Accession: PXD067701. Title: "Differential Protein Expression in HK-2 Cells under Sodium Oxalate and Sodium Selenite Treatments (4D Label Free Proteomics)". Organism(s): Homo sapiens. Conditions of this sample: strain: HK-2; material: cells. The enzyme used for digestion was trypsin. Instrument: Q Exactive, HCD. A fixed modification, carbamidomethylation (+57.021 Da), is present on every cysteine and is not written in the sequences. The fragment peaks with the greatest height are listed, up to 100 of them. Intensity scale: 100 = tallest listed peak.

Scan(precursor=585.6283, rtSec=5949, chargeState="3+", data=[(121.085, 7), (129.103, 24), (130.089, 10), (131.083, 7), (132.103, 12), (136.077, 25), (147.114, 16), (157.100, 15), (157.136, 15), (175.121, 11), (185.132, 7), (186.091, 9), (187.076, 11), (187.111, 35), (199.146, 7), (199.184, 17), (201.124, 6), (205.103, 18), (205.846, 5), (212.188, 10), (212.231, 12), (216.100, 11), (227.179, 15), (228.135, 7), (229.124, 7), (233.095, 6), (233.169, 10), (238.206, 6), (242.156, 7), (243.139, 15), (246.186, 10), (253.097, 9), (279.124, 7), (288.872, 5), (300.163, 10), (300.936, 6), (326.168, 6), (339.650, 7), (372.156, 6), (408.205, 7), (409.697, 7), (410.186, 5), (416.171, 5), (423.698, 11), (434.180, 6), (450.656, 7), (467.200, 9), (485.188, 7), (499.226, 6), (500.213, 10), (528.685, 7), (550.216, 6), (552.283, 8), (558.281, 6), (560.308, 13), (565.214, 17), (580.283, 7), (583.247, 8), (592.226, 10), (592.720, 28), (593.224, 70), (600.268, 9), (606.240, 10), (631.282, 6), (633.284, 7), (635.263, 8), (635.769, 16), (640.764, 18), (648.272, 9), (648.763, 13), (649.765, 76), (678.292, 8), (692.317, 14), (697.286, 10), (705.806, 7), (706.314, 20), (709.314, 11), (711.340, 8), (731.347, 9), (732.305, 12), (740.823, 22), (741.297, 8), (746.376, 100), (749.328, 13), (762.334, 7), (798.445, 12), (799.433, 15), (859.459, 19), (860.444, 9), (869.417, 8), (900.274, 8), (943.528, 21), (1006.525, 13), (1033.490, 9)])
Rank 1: MTSNMLAFLGENAEVK (prob. 0.99)
Formula: C75H123N19O25S2; Monoisotopic mass: 1753.8379 Da; Intensity explained: 24%; Cleavages seen: 10 of 15; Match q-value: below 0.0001
Assignments: 129.103 y1-H2O | 130.089 y1-NH3 | 147.114 y1 | 205.103 a2 | 233.095 b2 | 246.186 y2 | 372.156 GENA internal | 434.180 b4 | 560.308 y5 | 565.214 b5 | 678.292 b6 | 732.305 b7-NH3 | 746.376 y7 | 749.328 b7 | 859.459 y8 | 1006.525 y9